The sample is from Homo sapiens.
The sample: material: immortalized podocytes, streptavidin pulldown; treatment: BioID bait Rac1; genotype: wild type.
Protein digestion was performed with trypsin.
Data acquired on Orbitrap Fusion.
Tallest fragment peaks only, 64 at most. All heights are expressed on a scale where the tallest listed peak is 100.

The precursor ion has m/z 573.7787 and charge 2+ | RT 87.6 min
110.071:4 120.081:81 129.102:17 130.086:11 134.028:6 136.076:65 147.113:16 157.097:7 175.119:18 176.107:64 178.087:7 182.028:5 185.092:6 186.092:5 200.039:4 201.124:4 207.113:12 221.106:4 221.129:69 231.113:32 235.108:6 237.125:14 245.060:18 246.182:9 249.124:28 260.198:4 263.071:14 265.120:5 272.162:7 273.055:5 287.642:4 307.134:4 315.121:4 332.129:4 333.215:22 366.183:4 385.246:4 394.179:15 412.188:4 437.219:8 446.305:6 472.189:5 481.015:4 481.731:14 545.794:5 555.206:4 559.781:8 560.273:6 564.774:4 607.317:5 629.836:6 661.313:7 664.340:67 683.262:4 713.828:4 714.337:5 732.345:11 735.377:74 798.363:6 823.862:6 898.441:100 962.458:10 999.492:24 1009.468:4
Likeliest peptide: FTYAGC[+58.0055]LSVK
Confidence: 99%
Lower-ranked matches: n/a
Precursor mass error: +0.1 ppm; Explained intensity: 69%; Bonds covered: 9 of 9; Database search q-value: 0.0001; From protein: CCN family member 1 (CCN1, O00622); Residues: 298-307; Neutral mass: 1145.543 Da; Stretches of unproven order: none
Annotation: 120.081 -> immonium F; 129.102 -> y1-H2O; 130.086 -> y1-NH3; 136.076 -> immonium Y; 147.113 -> y1; 201.124 -> internal LS; 207.113 -> internal YA-CO; 221.129 -> a2; 231.113 -> b2-H2O; 235.108 -> internal YA; 237.125 -> internal TY-CO; 246.182 -> y2; 249.124 -> b2; 265.120 -> internal TY; 332.129 -> internal GC[+58.0055]L; 333.215 -> y3; 394.179 -> b3-H2O; 412.188 -> b3; 446.305 -> y4; 564.774 -> prec-H2O^2+; 607.317 -> y5; 664.340 -> y6; 683.262 -> b6-H2O; 735.377 -> y7; 898.441 -> y8; 999.492 -> y9